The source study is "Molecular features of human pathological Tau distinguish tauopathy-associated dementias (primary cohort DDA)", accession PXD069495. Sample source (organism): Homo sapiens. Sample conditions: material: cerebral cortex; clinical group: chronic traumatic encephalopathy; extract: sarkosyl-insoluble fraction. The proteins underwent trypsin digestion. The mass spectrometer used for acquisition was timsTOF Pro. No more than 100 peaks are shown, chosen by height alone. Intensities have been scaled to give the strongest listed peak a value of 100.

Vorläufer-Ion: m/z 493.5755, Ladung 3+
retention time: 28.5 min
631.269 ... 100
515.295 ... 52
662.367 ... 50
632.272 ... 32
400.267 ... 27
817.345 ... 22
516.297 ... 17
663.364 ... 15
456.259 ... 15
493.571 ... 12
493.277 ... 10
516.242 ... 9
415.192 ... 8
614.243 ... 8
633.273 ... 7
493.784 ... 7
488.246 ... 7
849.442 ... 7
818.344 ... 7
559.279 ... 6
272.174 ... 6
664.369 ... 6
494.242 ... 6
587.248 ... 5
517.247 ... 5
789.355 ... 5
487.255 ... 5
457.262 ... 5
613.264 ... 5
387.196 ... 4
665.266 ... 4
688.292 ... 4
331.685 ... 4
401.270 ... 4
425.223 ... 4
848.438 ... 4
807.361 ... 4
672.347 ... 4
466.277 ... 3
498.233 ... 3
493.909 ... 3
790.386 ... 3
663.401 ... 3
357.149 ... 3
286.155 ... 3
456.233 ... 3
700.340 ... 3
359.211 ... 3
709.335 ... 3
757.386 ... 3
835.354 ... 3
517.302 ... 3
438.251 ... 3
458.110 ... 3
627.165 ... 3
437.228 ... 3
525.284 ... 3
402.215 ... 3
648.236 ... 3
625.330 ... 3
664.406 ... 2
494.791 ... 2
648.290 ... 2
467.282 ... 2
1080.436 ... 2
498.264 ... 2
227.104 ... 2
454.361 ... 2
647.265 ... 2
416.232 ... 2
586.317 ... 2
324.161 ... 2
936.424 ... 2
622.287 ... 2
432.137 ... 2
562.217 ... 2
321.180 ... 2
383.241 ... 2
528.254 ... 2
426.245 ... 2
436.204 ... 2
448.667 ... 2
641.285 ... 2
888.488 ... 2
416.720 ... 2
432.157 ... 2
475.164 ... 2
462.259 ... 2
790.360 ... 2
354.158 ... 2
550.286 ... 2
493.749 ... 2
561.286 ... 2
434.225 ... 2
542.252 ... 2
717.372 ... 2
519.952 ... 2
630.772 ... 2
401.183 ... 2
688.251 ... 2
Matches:
- REETDWFDKPR | 0.99
Calculated monoisotopic mass: 1477.6950 Da | Error: +6.5 ppm | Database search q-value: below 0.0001 | Neutral mass: 1477.705 Da | Order taken from the database: R1-E2, P10-R11
Matched peaks:
b5: 631.269
y4: 515.295
y5: 662.367
b5 iso1: 632.272
y3: 400.267
b6: 817.345
y4 iso1: 516.297
y5 iso1: 663.364
p 3+: 493.571
b4: 516.242
b3: 415.192
b5-NH3: 614.243
b5 iso2: 633.273
a4: 488.246
b6 iso1: 818.344
y2: 272.174
y5 iso2: 664.369
p 3+ iso2: 494.242
b4 iso1: 517.247
a6: 789.355
b5-H2O: 613.264
a3: 387.196
y5 2+: 331.685
y3 iso1: 401.270
y6: 848.438
b4-H2O: 498.233
p 3+ iso1: 493.909
b2: 286.155
y4 iso2: 517.302
y4-NH3: 498.264
y3-NH3: 383.241
a6 iso1: 790.360